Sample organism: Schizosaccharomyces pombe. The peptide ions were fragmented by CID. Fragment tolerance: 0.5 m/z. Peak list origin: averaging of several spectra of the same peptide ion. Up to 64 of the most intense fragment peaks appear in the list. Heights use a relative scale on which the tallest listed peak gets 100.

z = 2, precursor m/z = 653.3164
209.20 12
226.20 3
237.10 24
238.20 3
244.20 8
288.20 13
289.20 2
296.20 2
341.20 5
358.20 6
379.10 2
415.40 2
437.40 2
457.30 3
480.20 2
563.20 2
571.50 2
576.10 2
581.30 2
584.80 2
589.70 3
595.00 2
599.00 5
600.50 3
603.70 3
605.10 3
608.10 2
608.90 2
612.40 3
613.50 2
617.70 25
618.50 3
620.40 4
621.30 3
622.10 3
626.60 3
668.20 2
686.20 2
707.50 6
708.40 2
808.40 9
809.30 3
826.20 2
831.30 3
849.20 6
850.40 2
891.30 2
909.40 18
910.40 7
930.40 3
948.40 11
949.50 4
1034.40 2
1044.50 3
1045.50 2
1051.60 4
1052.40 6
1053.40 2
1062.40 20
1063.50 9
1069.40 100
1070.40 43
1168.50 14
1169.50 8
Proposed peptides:
  HVC(cam)TTSYVNPK (prob. 99%)
Mods: carbamidomethylation on C3; Elemental formula: C56H88N16O18S; Intensity explained: 74%; Bond coverage: 8 of 10; Protein: Saccharopine dehydrogenase [NADP(+), L-glutamate-forming] (lys9, O59711); Location: 93-103; Order not shown by the fragments: T5-S6, P10-K11
Explained peaks: 244.20 y2; 358.20 y3; 457.30 y4; 620.40 y5; 808.40 y7; 909.40 y8; 1069.40 y9; 1168.50 y10; 237.10 b2; 849.20 b7; 948.40 b8; 1062.40 b9; 226.20 y2-H2O; 341.20 y3-NH3; 1052.40 y9-NH3; 379.10 b3-H2O; 480.20 b4-H2O; 581.30 b5-H2O; 668.20 b6-H2O; 831.30 b7-H2O; 930.40 b8-H2O; 1044.50 b9-H2O; 209.20 a2; 809.30 y7 isotope; 910.40 y8 isotope; 949.50 b8 isotope; 1053.40 y9-NH3 isotope; 1063.50 b9 isotope; 1070.40 y9 isotope; 1169.50 y10 isotope